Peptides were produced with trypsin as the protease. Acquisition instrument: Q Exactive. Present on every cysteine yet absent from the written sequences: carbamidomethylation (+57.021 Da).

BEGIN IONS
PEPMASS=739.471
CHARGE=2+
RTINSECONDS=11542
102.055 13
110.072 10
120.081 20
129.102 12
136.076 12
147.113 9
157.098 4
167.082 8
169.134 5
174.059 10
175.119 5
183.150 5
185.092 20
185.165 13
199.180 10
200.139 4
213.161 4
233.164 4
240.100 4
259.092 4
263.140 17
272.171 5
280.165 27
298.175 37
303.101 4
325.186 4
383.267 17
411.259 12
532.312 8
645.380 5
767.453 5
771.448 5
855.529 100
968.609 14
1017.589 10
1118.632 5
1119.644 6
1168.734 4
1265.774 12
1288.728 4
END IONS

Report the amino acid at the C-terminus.
K (lysine).

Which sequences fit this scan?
{"VLPSIIPILSQGLK": "99%"}

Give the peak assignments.
* 855.53 = y8
* 298.18 = internal LPS
* 280.17 = internal LPS-H2O
* 968.61 = y9
* 185.17 = a2
* 129.10 = y1-H2O
* 411.26 = internal LPSI
* 1265.77 = y12
* 147.11 = y1
* 532.31 = y5
* 645.38 = y6
* 1168.73 = y11
* 213.16 = b2

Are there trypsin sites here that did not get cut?
It has none.

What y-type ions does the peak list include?
y1, y5, y6, y8, y9, y11 and y12.

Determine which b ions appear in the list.
b2.